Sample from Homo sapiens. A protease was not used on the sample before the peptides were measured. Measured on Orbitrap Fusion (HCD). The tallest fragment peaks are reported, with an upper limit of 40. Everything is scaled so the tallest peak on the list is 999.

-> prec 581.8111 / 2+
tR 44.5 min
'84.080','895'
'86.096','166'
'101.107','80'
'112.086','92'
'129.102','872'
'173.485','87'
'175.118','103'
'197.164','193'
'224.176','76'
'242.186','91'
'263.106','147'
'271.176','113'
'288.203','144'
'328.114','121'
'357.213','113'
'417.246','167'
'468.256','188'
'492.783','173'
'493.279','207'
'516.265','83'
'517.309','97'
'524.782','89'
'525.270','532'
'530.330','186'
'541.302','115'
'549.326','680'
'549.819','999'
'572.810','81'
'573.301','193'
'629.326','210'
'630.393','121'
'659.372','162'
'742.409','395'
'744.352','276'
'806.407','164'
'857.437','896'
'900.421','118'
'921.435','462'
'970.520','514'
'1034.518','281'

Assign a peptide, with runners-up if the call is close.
{"KLDM[Oxidation]EIERI": "secure"}

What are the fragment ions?
288.203 [y2], 417.246 [y3], 530.330 [y4], 659.372 [y5], 806.407 [y6], 921.435 [y7], 1034.518 [y8], 242.186 [b2], 357.213 [b3], 516.265 [b8^2+], 271.176 [y2-NH3], 742.409 [y6-CH4SO], 857.437 [y7-CH4SO], 970.520 [y8-CH4SO], 224.176 [b2-H2O], 101.107 [a1], 572.810 [prec-H2O^2+], 573.301 [prec-NH3^2+], 84.080 [imm K-NH3], 86.096 [imm L/I], 112.086 [imm R-NH3]